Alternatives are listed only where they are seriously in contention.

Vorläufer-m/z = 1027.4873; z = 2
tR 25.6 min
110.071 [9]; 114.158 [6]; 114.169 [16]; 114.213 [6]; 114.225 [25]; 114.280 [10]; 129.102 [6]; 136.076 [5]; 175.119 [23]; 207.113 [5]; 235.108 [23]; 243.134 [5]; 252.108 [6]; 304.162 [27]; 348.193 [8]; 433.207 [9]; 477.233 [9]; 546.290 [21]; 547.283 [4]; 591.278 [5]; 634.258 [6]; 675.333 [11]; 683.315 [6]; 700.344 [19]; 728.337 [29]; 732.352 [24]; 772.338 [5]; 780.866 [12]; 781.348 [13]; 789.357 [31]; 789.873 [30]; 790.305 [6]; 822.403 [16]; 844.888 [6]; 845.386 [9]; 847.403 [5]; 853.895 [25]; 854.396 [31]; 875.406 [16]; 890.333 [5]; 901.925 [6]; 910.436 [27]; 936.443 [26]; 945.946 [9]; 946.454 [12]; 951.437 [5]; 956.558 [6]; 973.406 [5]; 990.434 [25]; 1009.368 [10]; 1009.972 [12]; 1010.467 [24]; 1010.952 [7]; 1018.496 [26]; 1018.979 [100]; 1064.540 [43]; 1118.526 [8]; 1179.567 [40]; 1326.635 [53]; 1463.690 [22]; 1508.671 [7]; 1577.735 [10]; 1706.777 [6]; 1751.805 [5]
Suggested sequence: YAIENHFDKNFELEER
Certainty: firm
Runners-up: none
Modified residues: none
Chemical formula: C92H132N24O30
Mass error: +2.9 ppm
Share of listed intensity explained: 74%
Bonds covered: 15 of 15
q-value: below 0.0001
Order taken from the database: none
Peak annotations: Imm-H 110.071 | Imm-Y 136.076 | y(1) 175.119 | a(2) 207.113 | b(2) 235.108 | internal IE 243.134 | internal NH 252.108 | y(2) 304.162 | b(3) 348.193 | y(3) 433.207 | b(4) 477.233 | y(4) 546.290 | b(5) 591.278 | y(5) 675.333 | a(6) 700.344 | b(6) 728.337 | y(11)++ 732.352 | y(12)-NH3++ 780.866 | y(6) 822.403 | y(13)-H2O++ 844.888 | y(13)-NH3++ 845.386 | y(13)++ 853.895 | y(13)++ isotope 854.396 | b(7) 875.406 | y(14)-NH3++ 901.925 | y(14)++ 910.436 | y(7) 936.443 | y(15)++ 945.946 | y(15)++ isotope 946.454 | b(8)-NH3 973.406 | b(8) 990.434 | precursor-NH3++ 1018.979 | y(8) 1064.540 | b(9) 1118.526 | y(9) 1179.567 | y(10) 1326.635 | y(11) 1463.690 | b(12) 1508.671 | y(12) 1577.735 | y(13) 1706.777

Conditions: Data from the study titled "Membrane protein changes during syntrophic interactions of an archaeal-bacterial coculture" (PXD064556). The study's record names Nitratidesulfovibrio vulgaris str. Hildenborough and Methanococcus maripaludis S2. Conditions of this sample: treatment: monoculture; material: whole cells; medium: CCMA medium, anaerobic, 37 °C; time: stationary phase. The digestion used trypsin. Fragmentation was carried out by HCD, with Orbitrap Exploris 480 as the instrument.